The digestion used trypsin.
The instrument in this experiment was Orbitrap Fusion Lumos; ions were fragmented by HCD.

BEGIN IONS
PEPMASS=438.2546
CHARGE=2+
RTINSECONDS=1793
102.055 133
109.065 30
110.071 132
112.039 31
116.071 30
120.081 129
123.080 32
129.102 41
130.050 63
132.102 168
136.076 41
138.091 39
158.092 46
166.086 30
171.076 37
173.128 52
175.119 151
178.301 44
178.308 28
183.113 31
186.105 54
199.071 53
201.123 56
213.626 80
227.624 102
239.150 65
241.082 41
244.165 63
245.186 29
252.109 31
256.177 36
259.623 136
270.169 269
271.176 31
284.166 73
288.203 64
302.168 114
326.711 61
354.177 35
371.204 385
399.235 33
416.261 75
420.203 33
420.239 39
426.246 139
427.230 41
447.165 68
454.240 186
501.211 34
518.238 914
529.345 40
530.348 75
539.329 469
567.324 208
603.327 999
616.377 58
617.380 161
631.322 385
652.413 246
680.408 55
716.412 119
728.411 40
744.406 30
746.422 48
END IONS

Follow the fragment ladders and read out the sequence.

In neutral form, the 2+ precursor at m/z 438.2546 has a mass of 874.495 Da.

We read the b series from the N-terminus, starting from a proton (1.007):
b2 256.177: +255.170 = maybe R + V; order not shown
b3 371.204: +115.027 = D
b4 518.238: +147.034 = M(+15.99)
b5 631.322: +113.084 = L/I
b6 744.406: +113.084 = L/I
Subtract the last b ion from the whole peptide (MH+, less water): 113.09 = L/I

So far the sequence reads {255.170}DM[Oxidation]LLL, with masses in place of the unread parts. L is written for L/I.

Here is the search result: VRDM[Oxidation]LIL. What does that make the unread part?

VR weighs 255.170, for the gap of 255.170.
Total: 874.495 Da calculated, 874.495 Da from the precursor.

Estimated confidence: very high
Ion assignments: 603.327 (a5), 518.238 (b4), 631.322 (b5), 371.204 (b3), 567.324 (b5-CH4SO), 454.240 (b4-CH4SO), 132.102 (y1), 259.623 (b4^2+), 716.412 (a6), 239.150 (b2-NH3), 680.408 (b6-CH4SO), 256.177 (b2), 354.177 (b3-NH3), 501.211 (b4-NH3), 744.406 (b6), 245.186 (y2)